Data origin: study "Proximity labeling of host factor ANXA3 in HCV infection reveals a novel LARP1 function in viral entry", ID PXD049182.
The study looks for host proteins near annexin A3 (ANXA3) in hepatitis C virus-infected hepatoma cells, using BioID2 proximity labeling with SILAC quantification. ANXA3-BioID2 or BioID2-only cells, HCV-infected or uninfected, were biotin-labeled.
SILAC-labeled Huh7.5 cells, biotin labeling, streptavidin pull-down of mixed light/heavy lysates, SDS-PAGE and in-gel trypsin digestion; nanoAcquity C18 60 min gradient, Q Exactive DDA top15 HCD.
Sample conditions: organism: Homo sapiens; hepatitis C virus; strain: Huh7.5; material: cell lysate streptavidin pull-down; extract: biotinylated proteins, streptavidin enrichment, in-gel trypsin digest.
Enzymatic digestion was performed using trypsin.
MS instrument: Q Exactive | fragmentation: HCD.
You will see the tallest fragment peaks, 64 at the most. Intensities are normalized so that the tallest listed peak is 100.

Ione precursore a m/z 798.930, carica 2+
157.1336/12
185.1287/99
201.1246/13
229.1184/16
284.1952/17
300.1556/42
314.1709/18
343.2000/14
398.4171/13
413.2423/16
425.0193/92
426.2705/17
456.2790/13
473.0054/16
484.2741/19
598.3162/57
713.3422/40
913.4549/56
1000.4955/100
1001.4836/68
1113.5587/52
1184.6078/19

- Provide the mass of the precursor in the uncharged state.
  1595.845 Da, calculated as (m/z − 1.00728) × 2.

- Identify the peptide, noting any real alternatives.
  1) LAVEALSSLDGDLAGR[Label:13C(6)15N(4)] - near certain

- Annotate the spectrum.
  [(1000.4955, "y10"), (185.1287, "b2"), (598.3162, "y6"), (913.4549, "y9"), (1113.5587, "y11"), (300.1556, "internal AVE"), (713.3422, "y7"), (1184.6078, "y12"), (484.2741, "b5"), (314.1709, "internal EAL"), (284.1952, "b3"), (426.2705, "y4"), (229.1184, "internal VE"), (413.2423, "b4"), (456.2790, "a5"), (201.1246, "internal LS"), (157.1336, "a2")]

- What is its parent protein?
  Creatine kinase B-type (CKB, P12277, Homo sapiens), residues 157 to 172.

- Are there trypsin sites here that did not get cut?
  The peptide contains none.

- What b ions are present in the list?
  b2, b3, b4 and b5.

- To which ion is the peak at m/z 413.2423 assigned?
  m/z 413.2423 is assigned as b4, that is, the first 4 residues (LAVE), charge 1+.